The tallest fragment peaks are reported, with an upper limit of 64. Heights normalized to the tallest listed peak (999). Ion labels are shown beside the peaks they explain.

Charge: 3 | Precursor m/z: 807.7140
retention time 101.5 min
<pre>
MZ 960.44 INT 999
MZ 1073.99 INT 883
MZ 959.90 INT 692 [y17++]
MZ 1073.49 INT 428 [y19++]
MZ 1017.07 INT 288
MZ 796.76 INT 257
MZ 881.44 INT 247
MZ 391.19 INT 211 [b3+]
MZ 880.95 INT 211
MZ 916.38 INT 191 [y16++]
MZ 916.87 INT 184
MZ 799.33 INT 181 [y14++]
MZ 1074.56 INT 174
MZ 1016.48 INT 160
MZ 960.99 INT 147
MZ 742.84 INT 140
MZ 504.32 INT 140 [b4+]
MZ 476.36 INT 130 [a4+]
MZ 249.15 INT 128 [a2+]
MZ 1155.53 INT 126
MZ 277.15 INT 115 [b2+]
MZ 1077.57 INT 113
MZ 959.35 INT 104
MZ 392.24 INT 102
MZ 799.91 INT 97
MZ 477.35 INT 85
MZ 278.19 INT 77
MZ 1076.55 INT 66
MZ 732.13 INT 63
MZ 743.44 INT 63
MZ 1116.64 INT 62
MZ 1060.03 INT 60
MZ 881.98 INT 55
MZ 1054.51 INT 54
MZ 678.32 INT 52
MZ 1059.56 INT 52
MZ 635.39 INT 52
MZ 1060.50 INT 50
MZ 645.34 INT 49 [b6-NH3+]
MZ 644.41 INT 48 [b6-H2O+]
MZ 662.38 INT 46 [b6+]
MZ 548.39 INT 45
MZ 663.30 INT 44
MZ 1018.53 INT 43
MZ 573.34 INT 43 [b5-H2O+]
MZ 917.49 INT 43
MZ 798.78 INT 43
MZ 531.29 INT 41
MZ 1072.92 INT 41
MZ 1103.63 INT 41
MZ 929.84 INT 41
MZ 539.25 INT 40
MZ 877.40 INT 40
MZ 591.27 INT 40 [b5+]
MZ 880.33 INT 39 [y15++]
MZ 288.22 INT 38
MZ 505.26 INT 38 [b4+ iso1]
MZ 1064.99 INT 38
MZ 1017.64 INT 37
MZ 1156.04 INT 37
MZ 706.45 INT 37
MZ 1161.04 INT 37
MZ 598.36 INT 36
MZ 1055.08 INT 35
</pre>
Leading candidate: IYNISAYLEDHPGGEEVLMDR, 90%
Modified residues: none
Formula: C106H161N27O36S
Calculated monoisotopic mass: 2420.1318 Da
Error: -4.8 ppm
Share of listed intensity explained: 30%
Backbone bonds with an ion: 6 of 20
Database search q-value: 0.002
Taxon: Prymnesium parvum
Order not shown by the fragments: I1-Y2, L8-R21

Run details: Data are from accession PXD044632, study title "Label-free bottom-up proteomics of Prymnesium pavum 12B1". Species sampled: Prymnesium parvum. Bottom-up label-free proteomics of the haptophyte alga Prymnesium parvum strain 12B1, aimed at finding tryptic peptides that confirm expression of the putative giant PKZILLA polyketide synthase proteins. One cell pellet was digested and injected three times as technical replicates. Sample details: strain: 12B1; material: lyophilized cell pellet; extract: tryptic peptides (urea/SDS lysate). The sample was digested using trypsin. Which instrument and fragmentation? Orbitrap Fusion and CID. Expect fragment mass errors of up to 0.5 m/z.